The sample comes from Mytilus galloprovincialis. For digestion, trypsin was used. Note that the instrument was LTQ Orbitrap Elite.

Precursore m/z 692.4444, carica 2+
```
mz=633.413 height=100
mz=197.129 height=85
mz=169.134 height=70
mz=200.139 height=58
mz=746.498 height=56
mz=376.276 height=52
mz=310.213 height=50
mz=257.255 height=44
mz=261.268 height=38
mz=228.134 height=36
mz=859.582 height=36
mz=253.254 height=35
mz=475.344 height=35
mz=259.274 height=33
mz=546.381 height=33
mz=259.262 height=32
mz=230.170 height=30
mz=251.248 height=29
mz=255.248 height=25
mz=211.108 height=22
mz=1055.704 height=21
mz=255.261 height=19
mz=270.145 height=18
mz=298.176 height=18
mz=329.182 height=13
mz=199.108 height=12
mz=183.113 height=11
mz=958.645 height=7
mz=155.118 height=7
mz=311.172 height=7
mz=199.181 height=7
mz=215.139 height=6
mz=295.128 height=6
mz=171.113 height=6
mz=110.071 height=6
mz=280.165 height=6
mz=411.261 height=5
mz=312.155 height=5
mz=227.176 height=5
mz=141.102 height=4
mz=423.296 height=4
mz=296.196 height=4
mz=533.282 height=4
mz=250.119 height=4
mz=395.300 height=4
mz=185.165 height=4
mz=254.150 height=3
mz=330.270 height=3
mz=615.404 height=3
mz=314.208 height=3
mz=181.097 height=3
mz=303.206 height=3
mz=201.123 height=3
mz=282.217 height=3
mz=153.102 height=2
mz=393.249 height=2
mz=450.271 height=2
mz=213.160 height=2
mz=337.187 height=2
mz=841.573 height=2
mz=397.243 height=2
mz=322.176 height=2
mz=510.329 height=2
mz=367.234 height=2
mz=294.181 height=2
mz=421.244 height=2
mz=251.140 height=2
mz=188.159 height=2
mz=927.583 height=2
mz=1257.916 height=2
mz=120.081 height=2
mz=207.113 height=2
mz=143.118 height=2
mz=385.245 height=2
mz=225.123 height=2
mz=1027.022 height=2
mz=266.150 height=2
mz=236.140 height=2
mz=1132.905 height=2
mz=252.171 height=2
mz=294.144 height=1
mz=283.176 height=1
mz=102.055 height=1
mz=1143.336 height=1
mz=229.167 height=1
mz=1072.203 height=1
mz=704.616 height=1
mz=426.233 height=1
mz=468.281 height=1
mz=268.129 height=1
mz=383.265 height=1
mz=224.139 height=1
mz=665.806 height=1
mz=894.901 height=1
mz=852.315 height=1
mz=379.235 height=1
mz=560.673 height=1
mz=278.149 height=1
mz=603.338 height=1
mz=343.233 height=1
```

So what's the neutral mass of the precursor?
Computed: 1382.874 Da. Method: (m/z − 1.00728) × 2.

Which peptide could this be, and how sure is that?
  NLTPVLISAVK(tmt) [secure]

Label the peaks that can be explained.
y4 633.413
internal PV 197.129
internal PV-CO 169.134
a2 200.139
y5 746.498
y1 376.276
internal PVL 310.213
b2 228.134
y6 859.582
y2 475.344
y3 546.381
tag ion 230.170
b2-NH3 211.108
y8 1055.704
internal TPV 298.176
b3 329.182
internal TP 199.108
internal IS-H2O 183.113
y7 958.645
b3-H2O 311.172
internal LI-CO 199.181
internal LT 215.139
internal AV 171.113
internal TPV-H2O 280.165
internal LTPV 411.261
b3-NH3 312.155
internal LI 227.176
internal PVLI 423.296
internal LIS-H2O 296.196
internal VL-CO 185.165
y4-H2O 615.404
internal LIS 314.208
internal TP-H2O 181.097
internal IS 201.123
internal VL 213.160
y6-H2O 841.573
internal PVLIS 510.329
internal AV-CO 143.118
internal LISA 385.245
b4 426.233

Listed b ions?
b2, b3 and b4.